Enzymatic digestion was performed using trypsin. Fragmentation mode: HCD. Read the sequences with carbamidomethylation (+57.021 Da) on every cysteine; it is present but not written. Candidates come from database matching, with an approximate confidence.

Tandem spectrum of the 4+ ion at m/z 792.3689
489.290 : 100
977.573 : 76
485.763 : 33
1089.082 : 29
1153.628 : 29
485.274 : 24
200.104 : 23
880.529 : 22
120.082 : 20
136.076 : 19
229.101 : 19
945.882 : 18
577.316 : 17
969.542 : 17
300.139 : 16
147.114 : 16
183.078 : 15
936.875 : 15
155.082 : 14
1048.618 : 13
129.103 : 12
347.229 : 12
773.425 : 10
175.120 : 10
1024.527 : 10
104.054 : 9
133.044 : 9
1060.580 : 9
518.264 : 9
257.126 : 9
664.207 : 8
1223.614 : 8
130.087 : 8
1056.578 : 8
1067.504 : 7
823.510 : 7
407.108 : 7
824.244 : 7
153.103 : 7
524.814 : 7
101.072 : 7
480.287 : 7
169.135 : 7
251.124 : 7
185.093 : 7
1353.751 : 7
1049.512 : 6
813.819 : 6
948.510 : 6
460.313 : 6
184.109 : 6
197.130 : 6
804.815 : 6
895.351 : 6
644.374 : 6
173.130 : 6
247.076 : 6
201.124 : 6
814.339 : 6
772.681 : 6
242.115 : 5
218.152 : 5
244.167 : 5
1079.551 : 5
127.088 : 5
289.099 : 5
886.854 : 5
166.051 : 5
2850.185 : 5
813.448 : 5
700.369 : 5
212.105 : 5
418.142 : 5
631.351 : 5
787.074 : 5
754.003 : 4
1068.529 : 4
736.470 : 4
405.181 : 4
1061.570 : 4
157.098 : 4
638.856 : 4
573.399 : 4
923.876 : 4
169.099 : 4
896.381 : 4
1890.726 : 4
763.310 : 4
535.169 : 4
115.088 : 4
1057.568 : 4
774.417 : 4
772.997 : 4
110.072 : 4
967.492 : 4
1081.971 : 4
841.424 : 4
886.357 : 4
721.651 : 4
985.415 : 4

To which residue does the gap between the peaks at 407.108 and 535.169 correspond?
The spacing comes out at 128.061. That corresponds to glutamine (Q), residue mass 128.059.

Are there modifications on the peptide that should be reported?
Nope.

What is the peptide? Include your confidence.
MDCQECPEGYRVTYTPMAPGSYLISIK
Estimated probability: 99%
Next best: none in contention

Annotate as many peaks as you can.
101.072 immonium Q
104.054 immonium M
127.088 PG-CO internal
129.103 y(1)-H2O
130.087 y(1)-NH3
133.044 immonium C(cam)
136.076 immonium Y
147.114 y(1)
155.082 PG internal
169.099 AP internal
173.130 VT-CO internal
201.124 VT internal
229.101 PM internal
242.115 PGS internal
247.076 b(2)
289.099 CQ internal
300.139 PMA internal
347.229 y(3)
405.181 PGSY internal
407.108 b(3)
418.142 CQE internal
460.313 y(4)
480.287 y(9)-H2O++
489.290 y(9)++
518.264 PGSYL internal
524.814 y(10)++
535.169 b(4)
573.399 y(5)
631.351 PGSYLI internal
638.856 y(12)++
664.207 b(5)
736.470 y(6)
763.310 b(12)++
804.815 b(13)-H2O++
813.819 b(13)++
823.510 y(7)
824.244 b(6)
880.529 y(8)
886.357 b(14)-H2O++
886.854 b(14)-NH3++
895.351 b(14)++
936.875 b(15)-H2O++
945.882 b(15)++
977.573 y(9)
985.415 b(16)-H2O++
1048.618 y(10)
1890.726 b(15)
Further peaks fit a co-eluting peptide: AQGPGAFGSHLSLPSPVELEQVR, charge 3, m/z 792.75; its peaks: y(1) 175.120, b(2) 200.104, b(3) 257.126, y(5) 644.374, y(6) 773.425, y(8) 969.542, y(9) 1056.578, y(10) 1153.628, y(12) 1353.751